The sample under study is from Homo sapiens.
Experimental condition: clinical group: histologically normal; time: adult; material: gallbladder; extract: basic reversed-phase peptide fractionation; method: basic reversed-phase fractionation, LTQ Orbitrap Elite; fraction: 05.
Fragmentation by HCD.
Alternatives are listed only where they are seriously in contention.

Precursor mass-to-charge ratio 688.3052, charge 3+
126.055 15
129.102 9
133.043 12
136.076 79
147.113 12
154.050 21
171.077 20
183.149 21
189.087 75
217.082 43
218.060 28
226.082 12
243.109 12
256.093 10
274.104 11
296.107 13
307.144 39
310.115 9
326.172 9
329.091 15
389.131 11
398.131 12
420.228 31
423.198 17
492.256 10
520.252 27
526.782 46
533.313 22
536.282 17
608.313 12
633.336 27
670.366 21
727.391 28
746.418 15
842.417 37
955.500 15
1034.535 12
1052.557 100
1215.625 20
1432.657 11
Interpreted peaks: y1 +K = 147.113; y2 +C[Carbamidomethyl] = 307.144; y3 +L = 420.228; y4 +I = 533.313; y5 +H = 670.366; y6 +G = 727.391; y7 +D = 842.417; y8 +L = 955.500; y9 +P = 1052.557; y9++ = 526.782; y10 +Y = 1215.625; y10++ = 608.313; b2 +SE = 217.082; b3 +G = 274.104; b4 +D = 389.131; y1-H2O = 129.102; b3-H2O = 256.093; a2 = 189.087; int(GC[Carbamidomethyl]) = 218.060; int(NQ) = 243.109; int(DGH) = 310.115; int(PLD) = 326.172; int(LDGH) = 423.198; int(PLDGH) = 520.252; int(PLDGHI) = 633.336; imm(C(cam)) = 133.043; imm(Y) = 136.076
Interpretation: SEGDNQGC[Carbamidomethyl]YPLDGHILC[Carbamidomethyl]K
Confidence: 99%
Elemental formula: C85H131N25O31S2; Theoretical neutral mass: 2061.8884 Da; Source protein: Lipoma-preferred partner (LPP, Q93052); Taxon: Homo sapiens; Precursor neutral mass: 2061.894 Da; Residues whose order the peaks leave open: S1-E2, N5-C8